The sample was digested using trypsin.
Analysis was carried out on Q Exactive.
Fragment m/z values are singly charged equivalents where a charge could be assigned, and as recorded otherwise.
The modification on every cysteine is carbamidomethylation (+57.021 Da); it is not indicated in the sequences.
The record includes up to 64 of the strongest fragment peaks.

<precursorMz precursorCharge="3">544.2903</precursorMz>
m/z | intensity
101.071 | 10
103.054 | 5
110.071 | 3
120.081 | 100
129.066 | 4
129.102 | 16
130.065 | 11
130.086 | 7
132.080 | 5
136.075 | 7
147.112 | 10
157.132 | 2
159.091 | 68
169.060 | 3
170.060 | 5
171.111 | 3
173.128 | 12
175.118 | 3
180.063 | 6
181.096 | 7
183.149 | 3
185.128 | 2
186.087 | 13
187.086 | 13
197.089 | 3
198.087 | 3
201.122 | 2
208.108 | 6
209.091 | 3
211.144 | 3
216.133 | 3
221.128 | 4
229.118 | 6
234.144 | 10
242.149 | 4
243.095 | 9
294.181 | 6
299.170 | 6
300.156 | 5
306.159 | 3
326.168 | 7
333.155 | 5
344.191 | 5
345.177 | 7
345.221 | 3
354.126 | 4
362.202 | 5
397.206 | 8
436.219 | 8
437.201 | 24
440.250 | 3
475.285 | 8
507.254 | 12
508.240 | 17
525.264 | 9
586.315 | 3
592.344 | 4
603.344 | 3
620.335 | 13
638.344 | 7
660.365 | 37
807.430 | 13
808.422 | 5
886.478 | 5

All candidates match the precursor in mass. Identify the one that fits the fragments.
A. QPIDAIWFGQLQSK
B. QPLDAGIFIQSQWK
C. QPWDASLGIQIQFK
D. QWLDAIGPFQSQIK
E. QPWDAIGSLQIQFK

QPIDAIWFGQLQSK (A).

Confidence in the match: 99%
Marked peaks: F immonium 120.08 | W immonium 159.09 | y6 660.37 | b4-NH3 437.20 | b5-NH3 508.24 | y1-H2O 129.10 | b6-H2O 620.34 | internal GQ 186.09 | y7 807.43 | b5-H2O 507.25 | y2 234.14 | y1 147.11 | a1 101.07 | b5 525.26 | y4 475.29 | b4-H2O 436.22 | internal PIDA 397.21 | y3-NH3 345.18 | b6 638.34 | internal PID 326.17 | y1-NH3 130.09 | internal ID 229.12 | b2-H2O 208.11 | internal GQL 299.17 | y3 362.20 | internal IDA 300.16 | internal FGQ 333.16 | y3-H2O 344.19 | internal QL 242.15 | y2-H2O 216.13 | b2-NH3 209.09 | y5-NH3 586.32 | internal PI 211.14 | y5 603.34 | internal PI-CO 183.15 | internal ID-CO 201.12 | internal AI 185.13 | internal AI-CO 157.13